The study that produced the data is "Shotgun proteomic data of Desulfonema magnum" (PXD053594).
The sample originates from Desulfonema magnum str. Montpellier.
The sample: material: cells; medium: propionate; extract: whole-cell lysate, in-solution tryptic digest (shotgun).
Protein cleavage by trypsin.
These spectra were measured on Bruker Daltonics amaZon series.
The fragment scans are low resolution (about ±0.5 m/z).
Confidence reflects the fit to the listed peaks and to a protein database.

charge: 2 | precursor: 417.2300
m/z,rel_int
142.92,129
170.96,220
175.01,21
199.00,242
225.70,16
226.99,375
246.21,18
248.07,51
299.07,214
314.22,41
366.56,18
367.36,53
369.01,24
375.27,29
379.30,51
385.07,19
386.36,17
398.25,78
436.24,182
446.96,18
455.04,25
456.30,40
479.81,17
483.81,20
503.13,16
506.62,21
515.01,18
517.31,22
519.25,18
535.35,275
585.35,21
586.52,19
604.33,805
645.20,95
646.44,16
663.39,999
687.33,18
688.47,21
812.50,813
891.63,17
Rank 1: AVQVGMTK (firm)
Modified residues: none | Formula: C35H64N10O11S | Mass error: -2.7 ppm | Residues the ladder does not order: A1-V2
Peaks accounted for:
- 248.07: y2
- 379.30: y3
- 436.24: y4
- 535.35: y5
- 663.39: y6
- 170.96: b2
- 299.07: b3
- 398.25: b4
- 455.04: b5
- 687.33: b7
- 517.31: y5-H2O
- 645.20: y6-H2O
- 142.92: a2